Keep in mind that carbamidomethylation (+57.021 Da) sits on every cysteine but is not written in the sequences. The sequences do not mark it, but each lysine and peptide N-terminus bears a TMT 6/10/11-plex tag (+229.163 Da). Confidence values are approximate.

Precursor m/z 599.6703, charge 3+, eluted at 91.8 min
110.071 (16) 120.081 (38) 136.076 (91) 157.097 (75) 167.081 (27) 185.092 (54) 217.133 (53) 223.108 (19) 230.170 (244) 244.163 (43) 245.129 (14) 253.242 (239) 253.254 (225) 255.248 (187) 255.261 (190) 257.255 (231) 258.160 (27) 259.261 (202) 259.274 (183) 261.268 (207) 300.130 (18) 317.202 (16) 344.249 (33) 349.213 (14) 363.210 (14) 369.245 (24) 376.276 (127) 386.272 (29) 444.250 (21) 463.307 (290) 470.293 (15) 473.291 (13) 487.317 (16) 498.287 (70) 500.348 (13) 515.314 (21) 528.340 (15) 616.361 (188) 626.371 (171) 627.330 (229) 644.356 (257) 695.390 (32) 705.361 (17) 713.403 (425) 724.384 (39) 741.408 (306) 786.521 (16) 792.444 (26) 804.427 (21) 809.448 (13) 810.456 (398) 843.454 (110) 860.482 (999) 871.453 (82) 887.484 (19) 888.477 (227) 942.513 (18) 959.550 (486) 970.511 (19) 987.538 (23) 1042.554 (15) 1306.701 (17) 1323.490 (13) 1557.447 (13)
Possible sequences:
#1 REEPFVPSYSK [0.99]
Mods: only the fixed ones
Formula: C77[13C]8H131N17[15N]2O23
Theoretical neutral mass: 1795.9874 Da
Cleavages seen: 10 of 10
Protein: Anoctamin (MGAL_10B007630, A0A8B6D6T7)
Protein's organism: Mytilus galloprovincialis
Observed mass: 1795.989 Da
Order not shown by the fragments: none
Fragment matches: {"imm F": 120.081, "imm Y": 136.076, "PS-CO internal": 157.097, "PS-H2O internal": 167.081, "PS internal": 185.092, "PF-CO internal": 217.133, "whole tag": 230.170, "PF internal": 245.129, "b2²⁺": 258.160, "y1": 376.276, "b1": 386.272, "y2": 463.307, "a2": 487.317, "b2-NH3": 498.287, "b2": 515.314, "a3": 616.361, "y3": 626.371, "b3-NH3": 627.330, "b3": 644.356, "y4-H2O": 695.390, "y4": 713.403, "b4-NH3": 724.384, "b4": 741.408, "y5-H2O": 792.444, "y5": 810.456, "a5": 860.482, "b5-NH3": 871.453, "b5": 888.477, "a6": 959.550, "b6-NH3": 970.511, "b6": 987.538}

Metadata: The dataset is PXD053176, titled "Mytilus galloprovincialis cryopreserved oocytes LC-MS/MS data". Sample: Mytilus galloprovincialis. Conditions of this sample: material: oocytes; multiplexed conditions: seawater control, DMSO 1.5 M, ethylene glycol 1.5 M, each cryoprotectant with flash freezing or monitored slow freezing; fraction: 4. The proteins underwent trypsin digestion. MS/MS acquired on LTQ Orbitrap Elite.